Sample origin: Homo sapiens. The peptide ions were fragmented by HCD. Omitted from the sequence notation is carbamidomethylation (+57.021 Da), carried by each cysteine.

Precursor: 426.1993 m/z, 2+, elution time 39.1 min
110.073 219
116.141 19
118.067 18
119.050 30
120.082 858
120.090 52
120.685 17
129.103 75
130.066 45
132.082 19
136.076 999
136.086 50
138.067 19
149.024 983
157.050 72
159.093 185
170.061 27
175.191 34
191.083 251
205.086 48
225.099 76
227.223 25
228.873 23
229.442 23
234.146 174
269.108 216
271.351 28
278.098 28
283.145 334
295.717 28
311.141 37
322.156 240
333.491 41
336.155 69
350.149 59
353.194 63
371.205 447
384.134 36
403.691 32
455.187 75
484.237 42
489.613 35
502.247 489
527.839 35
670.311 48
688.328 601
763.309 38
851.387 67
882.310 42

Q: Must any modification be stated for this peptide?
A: No, none.

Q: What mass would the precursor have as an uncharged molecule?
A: Mass (neutral) 850.384 Da, computed as (m/z − 1.00728) × 2.

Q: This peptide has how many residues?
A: Peptide length = 6 residues.

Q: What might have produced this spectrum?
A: YWMHSK
Certainty: strong, 90%

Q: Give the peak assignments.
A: 234.15 y2; 371.21 y3; 502.25 y4; 688.33 y5; 350.15 b2; 129.10 y1-18; 353.19 y3-18; 484.24 y4-18; 670.31 y5-18; 336.16 y5-17(2+); 322.16 a2; 851.39 prec; 225.10 int. HS; 269.11 int. MH; 455.19 int. WMH; 110.07 Imm-H; 136.08 Imm-Y; 159.09 Imm-W

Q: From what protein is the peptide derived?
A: Snurportin-1 (SNUPN, O95149), residues 206 to 211.

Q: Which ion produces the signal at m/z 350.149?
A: The identity of the m/z 350.149 peak is b2: the first 2 residues (YW), charge 1+.